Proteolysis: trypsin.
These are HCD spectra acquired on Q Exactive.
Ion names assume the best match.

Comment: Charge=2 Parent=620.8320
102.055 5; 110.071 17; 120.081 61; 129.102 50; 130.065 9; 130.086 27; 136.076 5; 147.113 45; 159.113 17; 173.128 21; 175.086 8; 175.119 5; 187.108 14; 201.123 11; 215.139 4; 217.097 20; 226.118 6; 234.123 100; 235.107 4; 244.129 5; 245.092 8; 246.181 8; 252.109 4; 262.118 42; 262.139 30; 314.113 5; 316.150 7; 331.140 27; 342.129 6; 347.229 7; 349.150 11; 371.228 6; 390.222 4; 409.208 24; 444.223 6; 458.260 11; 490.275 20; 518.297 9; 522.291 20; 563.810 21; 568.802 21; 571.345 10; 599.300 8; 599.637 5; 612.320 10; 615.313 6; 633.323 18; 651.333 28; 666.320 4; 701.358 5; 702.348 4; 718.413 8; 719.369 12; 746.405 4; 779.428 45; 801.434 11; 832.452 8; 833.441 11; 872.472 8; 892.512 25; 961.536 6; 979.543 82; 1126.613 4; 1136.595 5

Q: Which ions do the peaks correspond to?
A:
y1 +K: 147.11
y2 +D: 262.14
y3 +F: 409.21
y4 +I: 522.29
y5 +E: 651.33
y6 +K: 779.43
y6++: 390.22
y7 +I: 892.51
y9 +FS: 1126.61
y9++: 563.81
b2 +NF: 262.12
b3 +S: 349.15
b6 +IKE: 719.37
b7 +I: 832.45
y1-H2O: 129.10
y1-NH3: 130.09
y2-H2O: 244.13
y5-H2O: 633.32
y8-H2O: 961.54
b2-NH3: 245.09
b3-H2O: 331.14
b4-H2O: 444.22
b6-H2O: 701.36
b6-NH3: 702.35
a2: 234.12
precursor-NH3++: 612.32
int(SI-CO): 173.13
int(SI): 201.12
int(FS-H2O): 217.10
int(FS): 235.11
int(IKE): 371.23
int(SIKE): 458.26
int(KEIF): 518.30
immonium E: 102.06
immonium F: 120.08

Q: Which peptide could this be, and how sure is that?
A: NFSIKEIFDK
Assignment confidence: secure
Also possible: none found